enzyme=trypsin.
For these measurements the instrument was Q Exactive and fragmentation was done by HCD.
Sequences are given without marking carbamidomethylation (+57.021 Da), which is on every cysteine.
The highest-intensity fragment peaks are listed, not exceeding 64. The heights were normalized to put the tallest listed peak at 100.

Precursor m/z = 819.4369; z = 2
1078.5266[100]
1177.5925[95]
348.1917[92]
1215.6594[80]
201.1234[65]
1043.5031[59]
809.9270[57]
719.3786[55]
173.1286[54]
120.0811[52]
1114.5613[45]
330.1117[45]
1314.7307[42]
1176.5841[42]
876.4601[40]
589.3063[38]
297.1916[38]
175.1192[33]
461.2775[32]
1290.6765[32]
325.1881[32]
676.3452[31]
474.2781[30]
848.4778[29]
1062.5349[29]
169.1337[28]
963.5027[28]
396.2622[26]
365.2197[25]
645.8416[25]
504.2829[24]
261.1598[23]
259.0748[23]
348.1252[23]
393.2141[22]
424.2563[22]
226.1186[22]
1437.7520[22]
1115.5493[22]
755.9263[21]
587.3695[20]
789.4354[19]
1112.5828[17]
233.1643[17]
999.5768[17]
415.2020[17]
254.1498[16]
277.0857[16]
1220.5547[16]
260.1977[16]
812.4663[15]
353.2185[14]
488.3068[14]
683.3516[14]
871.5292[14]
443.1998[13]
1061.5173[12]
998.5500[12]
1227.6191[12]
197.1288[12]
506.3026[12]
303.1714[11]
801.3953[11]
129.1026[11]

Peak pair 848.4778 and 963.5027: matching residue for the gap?
The spacing of 115.0249 matches aspartate (D), whose residue mass is 115.0269.

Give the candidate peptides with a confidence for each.
SIFLVDDNFIGNKR
Match probability: 99%
Runners-up: none

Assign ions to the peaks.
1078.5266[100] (y9)
1177.5925[95] (y10)
348.1917[92] (b3)
1215.6594[80] (unassigned)
201.1234[65] (b2)
1043.5031[59] (unassigned)
809.9270[57] (unassigned)
719.3786[55] (y12++)
173.1286[54] (a2)
120.0811[52] (imm F)
1114.5613[45] (unassigned)
330.1117[45] (unassigned)
1314.7307[42] (unassigned)
1176.5841[42] (unassigned)
876.4601[40] (unassigned)
589.3063[38] (y10++)
297.1916[38] (unassigned)
175.1192[33] (y1)
461.2775[32] (b4)
1290.6765[32] (y11)
325.1881[32] (unassigned)
676.3452[31] (unassigned)
474.2781[30] (y4)
848.4778[29] (y7)
1062.5349[29] (unassigned)
169.1337[28] (unassigned)
963.5027[28] (y8)
396.2622[26] (unassigned)
365.2197[25] (unassigned)
645.8416[25] (y11++)
504.2829[24] (unassigned)
261.1598[23] (int. IF)
259.0748[23] (unassigned)
348.1252[23] (unassigned)
393.2141[22] (unassigned)
424.2563[22] (unassigned)
226.1186[22] (unassigned)
1437.7520[22] (y12)
1115.5493[22] (unassigned)
755.9263[21] (unassigned)
587.3695[20] (y5)
789.4354[19] (unassigned)
1112.5828[17] (unassigned)
233.1643[17] (int. IF-CO)
999.5768[17] (unassigned)
415.2020[17] (unassigned)
254.1498[16] (unassigned)
277.0857[16] (unassigned)
1220.5547[16] (unassigned)
260.1977[16] (unassigned)
812.4663[15] (unassigned)
353.2185[14] (unassigned)
488.3068[14] (unassigned)
683.3516[14] (unassigned)
871.5292[14] (unassigned)
443.1998[13] (unassigned)
1061.5173[12] (unassigned)
998.5500[12] (unassigned)
1227.6191[12] (unassigned)
197.1288[12] (unassigned)
506.3026[12] (unassigned)
303.1714[11] (unassigned)
801.3953[11] (unassigned)
129.1026[11] (unassigned)

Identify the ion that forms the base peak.
Peak m/z 1078.5266 -> y9: the last 9 residues (DDNFIGNKR), charge 1+.

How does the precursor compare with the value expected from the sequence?
Calc. m/z 819.4359, error +1.2 ppm.

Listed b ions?
b2, b3 and b4.

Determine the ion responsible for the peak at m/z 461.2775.
Ion: b4. m/z: 461.2775. Corresponds to the first 4 residues (SIFL), charge 1+.